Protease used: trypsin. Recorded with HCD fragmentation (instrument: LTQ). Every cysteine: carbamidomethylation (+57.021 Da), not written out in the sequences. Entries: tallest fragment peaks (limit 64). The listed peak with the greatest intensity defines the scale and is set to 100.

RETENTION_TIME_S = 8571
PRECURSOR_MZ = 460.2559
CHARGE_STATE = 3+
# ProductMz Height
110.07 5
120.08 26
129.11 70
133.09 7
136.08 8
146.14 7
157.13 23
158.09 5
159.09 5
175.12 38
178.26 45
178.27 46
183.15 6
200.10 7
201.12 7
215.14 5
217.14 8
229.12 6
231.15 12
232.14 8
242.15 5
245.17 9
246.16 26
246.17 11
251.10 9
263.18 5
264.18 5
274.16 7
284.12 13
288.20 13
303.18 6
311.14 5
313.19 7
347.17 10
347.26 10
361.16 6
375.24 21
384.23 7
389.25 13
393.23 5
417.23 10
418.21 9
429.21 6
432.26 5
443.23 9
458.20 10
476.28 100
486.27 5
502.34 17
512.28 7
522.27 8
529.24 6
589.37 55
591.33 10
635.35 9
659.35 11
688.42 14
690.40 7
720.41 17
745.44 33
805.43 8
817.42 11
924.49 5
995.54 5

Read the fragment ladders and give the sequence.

The precursor's neutral mass is 1377.746 Da, given m/z 460.2559 and charge 3+.

y series from the C-terminal end, starting value H2O + H+ (19.018):
y1 175.12: +156.10 = R
y2 288.20: +113.08 = L/I
y3 375.24: +87.04 = S
y4 476.28: +101.04 = T
y5 589.37: +113.09 = L/I
y6 720.41: +131.04 = M
y8 924.49: +204.08 = possibly F + G (order not shown)
y9 995.54: +71.05 = A
Going from the last y ion to the whole peptide (MH+): 383.21 = a gap, left open

We read the b series from the N-terminus, starting from a proton (1.007):
b ion 313.19: +312.18 = perhaps R + R
b ion 384.23: +71.04 = A
b ion 512.28: +128.05 = possibly Q, or A + G (order not shown)
b ion 659.35: +147.07 = F

The complement of y 924.49 lies 57.01 from b 512.28: G

Combined: [312.18]AAGFMLTSLR. These steps give only the mass of each gap. L stands for leucine or isoleucine, which have the same mass.

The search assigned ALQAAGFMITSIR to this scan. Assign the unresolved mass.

Gap 312.18 -> ALQ (312.180)
Peptide mass: 1377.744 Da (calculated).

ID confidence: very strong
Explained peaks:
120.08	imm. F
157.13	a(2)
158.09	y(1)-NH3
175.12	y(1)
200.10	AAG internal
288.20	y(2)
313.19	b(3)
375.24	y(3)
384.23	b(4)
476.28	y(4)
512.28	b(6)
589.37	y(5)
659.35	b(7)
720.41	y(6)
924.49	y(8)
995.54	y(9)